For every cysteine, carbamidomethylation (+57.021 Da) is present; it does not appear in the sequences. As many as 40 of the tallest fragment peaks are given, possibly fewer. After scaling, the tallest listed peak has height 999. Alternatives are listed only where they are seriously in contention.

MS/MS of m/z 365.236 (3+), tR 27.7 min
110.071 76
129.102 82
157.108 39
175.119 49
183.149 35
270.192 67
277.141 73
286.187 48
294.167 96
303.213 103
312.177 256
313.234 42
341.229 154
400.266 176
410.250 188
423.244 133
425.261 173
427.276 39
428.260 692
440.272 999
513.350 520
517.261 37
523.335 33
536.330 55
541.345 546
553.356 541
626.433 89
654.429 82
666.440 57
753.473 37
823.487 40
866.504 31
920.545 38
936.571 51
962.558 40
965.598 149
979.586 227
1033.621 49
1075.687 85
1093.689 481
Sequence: RIASLLHRK
Est. probability: 99%
Competing matches: n/a
Theoretical neutral mass: 1092.6880 Da
Share of listed intensity explained: 79%
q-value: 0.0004
From protein: Cell division cycle 5-like protein (CDC5L, Q99459)
Order not fixed by the main ion series: R1-I2, R8-K9
Assigned peaks:
440.272	y3
428.260	b4
541.345	b5
553.356	y4
513.350	a5
1093.689	precursor
410.250	b4-H2O
400.266	a4
341.229	b3
423.244	y3-NH3
303.213	y2
294.167	HR internal
626.433	a6
129.102	y1-H2O
654.429	b6
110.071	imm(H)
270.192	b2
666.440	y5
536.330	y4-NH3
286.187	y2-NH3
313.234	a3
753.473	y6
523.335	b5-H2O

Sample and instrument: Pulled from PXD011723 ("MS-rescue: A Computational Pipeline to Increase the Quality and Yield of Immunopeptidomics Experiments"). Taxon: Homo sapiens. Data were acquired on peptides that had not been treated with a protease. The peptides were measured on Orbitrap Fusion Lumos.